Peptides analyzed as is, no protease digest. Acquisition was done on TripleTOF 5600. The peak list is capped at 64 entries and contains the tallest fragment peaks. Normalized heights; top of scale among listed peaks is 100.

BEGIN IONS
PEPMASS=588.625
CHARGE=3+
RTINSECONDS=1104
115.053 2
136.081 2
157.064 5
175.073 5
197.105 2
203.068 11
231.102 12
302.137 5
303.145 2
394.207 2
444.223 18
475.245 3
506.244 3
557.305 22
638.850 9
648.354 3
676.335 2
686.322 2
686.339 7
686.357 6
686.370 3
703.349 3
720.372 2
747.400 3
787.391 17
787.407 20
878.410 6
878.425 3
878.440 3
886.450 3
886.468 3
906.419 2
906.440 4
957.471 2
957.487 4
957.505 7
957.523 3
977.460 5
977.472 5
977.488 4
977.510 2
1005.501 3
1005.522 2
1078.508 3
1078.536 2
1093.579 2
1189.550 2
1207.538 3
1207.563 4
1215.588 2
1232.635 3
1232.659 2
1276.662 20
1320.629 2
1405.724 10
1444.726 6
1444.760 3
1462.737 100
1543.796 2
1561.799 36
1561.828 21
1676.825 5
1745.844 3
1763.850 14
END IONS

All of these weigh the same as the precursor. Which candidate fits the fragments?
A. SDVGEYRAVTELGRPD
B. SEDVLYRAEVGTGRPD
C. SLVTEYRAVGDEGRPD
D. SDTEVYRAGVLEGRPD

Answer: A

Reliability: firm, 99%
Matched peaks: {"1462.737": "y(13)", "1561.799": "y(14)", "557.305": "y(5)", "1276.662": "y(11)", "444.223": "y(4)", "787.391": "y(7)", "1763.850": "p", "231.102": "y(2)", "203.068": "b(2)", "1405.724": "y(12)", "638.850": "y(11)++", "686.339": "y(6)", "957.505": "y(9)", "878.410": "b(8)", "1444.726": "y(13)-H2O", "1676.825": "y(15)", "977.472": "b(9)", "302.137": "b(3)", "175.073": "a(2)", "1207.563": "b(11)", "886.468": "y(8)", "703.349": "y(12)++", "506.244": "internal GEYR", "1078.508": "b(10)", "303.145": "b(3) iso1", "394.207": "y(7)++", "1543.796": "y(14)-H2O", "1320.629": "b(12)", "1189.550": "b(11)-H2O"}